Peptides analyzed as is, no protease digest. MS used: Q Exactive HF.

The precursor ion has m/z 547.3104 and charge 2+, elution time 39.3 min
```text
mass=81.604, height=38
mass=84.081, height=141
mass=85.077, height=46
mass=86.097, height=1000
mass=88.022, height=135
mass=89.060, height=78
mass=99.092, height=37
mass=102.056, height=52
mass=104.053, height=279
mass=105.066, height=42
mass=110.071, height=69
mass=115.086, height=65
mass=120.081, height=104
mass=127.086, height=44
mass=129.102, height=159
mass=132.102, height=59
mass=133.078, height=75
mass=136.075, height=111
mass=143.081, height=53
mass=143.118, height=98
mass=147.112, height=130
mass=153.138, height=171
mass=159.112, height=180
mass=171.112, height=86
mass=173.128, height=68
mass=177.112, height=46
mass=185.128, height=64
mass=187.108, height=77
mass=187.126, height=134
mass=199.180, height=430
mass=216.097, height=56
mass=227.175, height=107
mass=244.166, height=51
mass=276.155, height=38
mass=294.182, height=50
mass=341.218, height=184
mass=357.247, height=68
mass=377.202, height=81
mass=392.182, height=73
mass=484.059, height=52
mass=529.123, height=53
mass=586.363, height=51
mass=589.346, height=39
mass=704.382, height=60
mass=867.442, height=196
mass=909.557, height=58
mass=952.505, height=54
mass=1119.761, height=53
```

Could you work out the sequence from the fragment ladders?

Precursor neutral mass is 1092.606 Da (m/z 547.3104, charge state 2+).

Series: y; read from: C-terminus; start: water plus a proton (19.018):
y1 147.112: +128.094 = K
y2 276.155: +129.043 = E
y3 377.202: +101.047 = T
y(n) 704.382: +327.180 = a gap, left open
y(n) 867.442: +163.060 = Y
End of the y ladder to MH+: 226.17 = a gap consistent with L/I + L/I

Reading, N- to C-terminus: {226.17}Y{327.180}TEK (unresolved stretches are given as masses).

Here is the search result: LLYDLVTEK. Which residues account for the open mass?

226.17 Da is LL, whose residues add up to 226.168.
327.180 Da is DLV, whose residues add up to 327.179.
Whole peptide: calculated 1092.607 Da, measured 1092.606.

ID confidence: 99%
Fragment ions: 84.081 is imm K-NH3, 86.097 is imm L/I, 102.056 is imm E, 129.102 is y1-H2O, 136.075 is imm Y, 147.112 is y1, 199.180 is a2, 227.175 is b2, 276.155 is y2, 377.202 is y3, 392.182 is int LYD, 704.382 is y6, 867.442 is y7